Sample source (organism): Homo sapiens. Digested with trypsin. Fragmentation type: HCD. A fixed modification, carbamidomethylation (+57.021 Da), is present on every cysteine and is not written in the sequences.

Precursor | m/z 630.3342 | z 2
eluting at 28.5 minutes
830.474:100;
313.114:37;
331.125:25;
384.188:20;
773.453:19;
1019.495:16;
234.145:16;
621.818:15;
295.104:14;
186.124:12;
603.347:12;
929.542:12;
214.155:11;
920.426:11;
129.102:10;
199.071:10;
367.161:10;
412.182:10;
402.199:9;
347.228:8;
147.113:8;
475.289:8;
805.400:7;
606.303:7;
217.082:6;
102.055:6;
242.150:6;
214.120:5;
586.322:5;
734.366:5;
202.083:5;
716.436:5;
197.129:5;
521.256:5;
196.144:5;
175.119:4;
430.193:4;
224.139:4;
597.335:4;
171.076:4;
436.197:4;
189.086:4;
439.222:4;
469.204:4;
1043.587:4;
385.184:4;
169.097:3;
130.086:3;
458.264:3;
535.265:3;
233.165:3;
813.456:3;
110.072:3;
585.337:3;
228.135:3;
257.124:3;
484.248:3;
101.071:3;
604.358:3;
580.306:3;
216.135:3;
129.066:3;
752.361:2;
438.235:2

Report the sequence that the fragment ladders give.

For precursor m/z 630.3342 and charge 2+: neutral mass 1258.654 Da.

y series, read from the C-terminus, beginning at water plus a proton (19.018):
y1 147.113: +128.095 = K
y2 234.145: +87.032 = S
y3 347.228: +113.083 = L/I
y4 475.289: +128.061 = Q
y5 603.347: +128.058 = Q
y6 716.436: +113.089 = L/I
y7 773.453: +57.017 = G
y8 830.474: +57.021 = G
y9 929.542: +99.068 = V
y10 1043.587: +114.045 = N
From the last y ion to the whole peptide (MH+): 216.07 = a mass that would fit D + T, or E + S

The b-ion series, read from the N-terminus, with a start of 1.007 (one proton):
b2 217.082: +216.075 = a mass that would fit D + T, or E + S
b3 331.125: +114.043 = N
b4 430.193: +99.068 = V

Result: {216.075}NVGGLQQLSK, incomplete where a mass is shown. I and L are not distinguished.

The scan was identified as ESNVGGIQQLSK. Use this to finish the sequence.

216.075 Da is ES, whose residues add up to 216.075.
Peptide mass: 1258.652 Da (calculated).

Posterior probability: 99%
Ion assignments: y1 +K at 147.113, y2 +S at 234.145, y3 +L at 347.228, y4 +Q at 475.289, y5 +Q at 603.347, y6 +I at 716.436, y7 +G at 773.453, y8 +G at 830.474, y9 +V at 929.542, y10 +N at 1043.587, b2 +ES at 217.082, b3 +N at 331.125, b4 +V at 430.193, y1-H2O at 129.102, y1-NH3 at 130.086, y2-H2O at 216.135, y4-NH3 at 458.264, y5-H2O at 585.337, y5-NH3 at 586.322, b2-H2O at 199.071, b3-H2O at 313.114, b4-H2O at 412.182, b5-H2O at 469.204, a1 at 102.055, a2 at 189.086, a4 at 402.199, p-NH3^2 at 621.818, internal NV-CO at 186.124, internal SN at 202.083, internal NV at 214.120, internal IQ-CO at 214.155, internal GGI at 228.135, internal IQ at 242.150, internal QQ at 257.124, Imm-Q at 101.071